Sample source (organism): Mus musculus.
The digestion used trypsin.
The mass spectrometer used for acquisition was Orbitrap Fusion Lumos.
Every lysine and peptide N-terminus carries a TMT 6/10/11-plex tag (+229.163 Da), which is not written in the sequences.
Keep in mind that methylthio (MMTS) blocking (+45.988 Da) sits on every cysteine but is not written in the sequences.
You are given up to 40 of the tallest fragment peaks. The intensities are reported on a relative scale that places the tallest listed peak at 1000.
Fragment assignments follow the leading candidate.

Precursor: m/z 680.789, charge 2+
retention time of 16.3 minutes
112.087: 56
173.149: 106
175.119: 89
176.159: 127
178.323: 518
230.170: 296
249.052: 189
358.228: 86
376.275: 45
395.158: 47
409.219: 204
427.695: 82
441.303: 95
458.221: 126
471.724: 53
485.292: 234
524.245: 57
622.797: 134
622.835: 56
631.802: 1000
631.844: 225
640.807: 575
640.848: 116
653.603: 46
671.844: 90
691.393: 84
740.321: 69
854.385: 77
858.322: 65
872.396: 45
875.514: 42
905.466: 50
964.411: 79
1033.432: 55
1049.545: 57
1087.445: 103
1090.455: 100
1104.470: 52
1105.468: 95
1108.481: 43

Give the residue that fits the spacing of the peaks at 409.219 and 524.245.
Taking the difference yields 115.026, in agreement with aspartate (D), residue mass 115.027.

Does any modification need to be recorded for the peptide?
Yes. To be listed: phosphorylation on S1.

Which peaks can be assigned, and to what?
175.119 -> y1 +R | 409.219 -> y3 +FS | 524.245 -> y4 +D | 740.321 -> y6 +SE | 964.411 -> y8 +SH | 854.385 -> b6-H3PO4 | 427.695 -> b6-H3PO4^2 | 631.802 -> parent-H3PO4^2 | 112.087 -> imm(R-NH3) | 230.170 -> tag ion

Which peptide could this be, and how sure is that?
1. S(ph)SHSEDFSR: firm